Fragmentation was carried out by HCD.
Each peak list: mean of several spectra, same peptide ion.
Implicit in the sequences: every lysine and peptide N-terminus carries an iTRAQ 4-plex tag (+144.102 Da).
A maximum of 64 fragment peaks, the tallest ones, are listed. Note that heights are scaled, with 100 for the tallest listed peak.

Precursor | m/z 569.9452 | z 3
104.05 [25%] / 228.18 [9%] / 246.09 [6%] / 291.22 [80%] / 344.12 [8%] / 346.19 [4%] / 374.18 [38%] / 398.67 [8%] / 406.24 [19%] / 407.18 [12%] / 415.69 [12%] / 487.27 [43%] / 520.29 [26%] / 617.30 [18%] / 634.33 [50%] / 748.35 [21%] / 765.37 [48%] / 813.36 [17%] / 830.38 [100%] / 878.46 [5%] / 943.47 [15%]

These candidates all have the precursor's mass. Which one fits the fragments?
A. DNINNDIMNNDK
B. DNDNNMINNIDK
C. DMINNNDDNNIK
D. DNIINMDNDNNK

Best fit: A

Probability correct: 99%
Assignments: 291.22 = y1; 406.24 = y2; 520.29 = y3; 634.33 = y4; 765.37 = y5; 878.46 = y6; 374.18 = b2; 487.27 = b3; 830.38 = b6; 943.47 = b7; 617.30 = y4-NH3; 748.35 = y5-NH3; 813.36 = b6-NH3; 346.19 = a2; 246.09 = int MN; 344.12 = int NND; 104.05 = imm(M)